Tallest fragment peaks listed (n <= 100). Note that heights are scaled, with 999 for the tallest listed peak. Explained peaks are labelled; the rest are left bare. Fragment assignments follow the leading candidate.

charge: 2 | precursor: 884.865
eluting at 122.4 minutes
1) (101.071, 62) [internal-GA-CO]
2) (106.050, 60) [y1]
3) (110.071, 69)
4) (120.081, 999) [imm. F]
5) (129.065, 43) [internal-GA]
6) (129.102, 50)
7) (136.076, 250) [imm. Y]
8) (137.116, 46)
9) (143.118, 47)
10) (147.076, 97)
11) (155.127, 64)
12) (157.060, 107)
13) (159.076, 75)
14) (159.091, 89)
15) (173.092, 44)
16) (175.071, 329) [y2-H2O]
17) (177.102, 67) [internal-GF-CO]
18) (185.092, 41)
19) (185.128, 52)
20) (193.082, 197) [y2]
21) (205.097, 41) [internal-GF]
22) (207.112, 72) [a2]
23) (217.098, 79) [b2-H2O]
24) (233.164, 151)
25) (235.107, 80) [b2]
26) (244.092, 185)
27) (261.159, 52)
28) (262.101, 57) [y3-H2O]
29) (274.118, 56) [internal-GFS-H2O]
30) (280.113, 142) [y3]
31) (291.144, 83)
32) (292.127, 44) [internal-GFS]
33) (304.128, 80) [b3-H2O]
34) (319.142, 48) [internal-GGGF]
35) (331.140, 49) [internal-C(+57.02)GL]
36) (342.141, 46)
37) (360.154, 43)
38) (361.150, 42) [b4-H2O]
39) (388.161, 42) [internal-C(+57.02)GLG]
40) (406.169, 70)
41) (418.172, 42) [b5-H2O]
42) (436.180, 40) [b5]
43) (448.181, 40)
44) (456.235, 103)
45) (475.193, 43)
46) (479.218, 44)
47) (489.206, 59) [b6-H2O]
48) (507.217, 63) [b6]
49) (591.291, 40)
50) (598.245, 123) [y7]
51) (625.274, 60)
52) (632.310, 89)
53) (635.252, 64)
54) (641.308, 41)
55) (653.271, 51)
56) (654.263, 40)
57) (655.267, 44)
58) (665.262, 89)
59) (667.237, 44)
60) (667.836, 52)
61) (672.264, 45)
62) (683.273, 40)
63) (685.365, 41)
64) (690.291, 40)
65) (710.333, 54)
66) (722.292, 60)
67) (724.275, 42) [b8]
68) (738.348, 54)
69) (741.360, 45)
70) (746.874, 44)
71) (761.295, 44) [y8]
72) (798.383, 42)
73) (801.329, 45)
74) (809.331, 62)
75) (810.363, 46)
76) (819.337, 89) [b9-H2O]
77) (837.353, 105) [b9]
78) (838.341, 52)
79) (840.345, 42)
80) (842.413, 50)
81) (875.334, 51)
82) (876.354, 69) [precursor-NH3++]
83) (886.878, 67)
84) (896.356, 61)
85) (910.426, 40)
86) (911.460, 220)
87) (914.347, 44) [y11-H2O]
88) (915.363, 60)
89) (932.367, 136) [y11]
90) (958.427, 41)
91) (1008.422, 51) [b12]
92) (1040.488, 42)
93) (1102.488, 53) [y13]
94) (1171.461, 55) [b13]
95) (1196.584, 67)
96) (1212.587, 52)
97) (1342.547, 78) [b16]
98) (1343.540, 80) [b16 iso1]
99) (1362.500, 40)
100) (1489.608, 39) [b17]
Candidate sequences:
  FSSGGAC(+57.02)GLGGGYGGGFSSS [confident]
Mods: carbamidomethylation on C7
Observed mass: 1767.715 Da
Order not fixed by the main ion series: F1-S2, S3-G5

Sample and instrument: In terms of species, the sample is from Homo sapiens. Experimental condition: material: breast tumour tissue (FFPE) spiked with super-SILAC mix. Fragment ions were generated by HCD.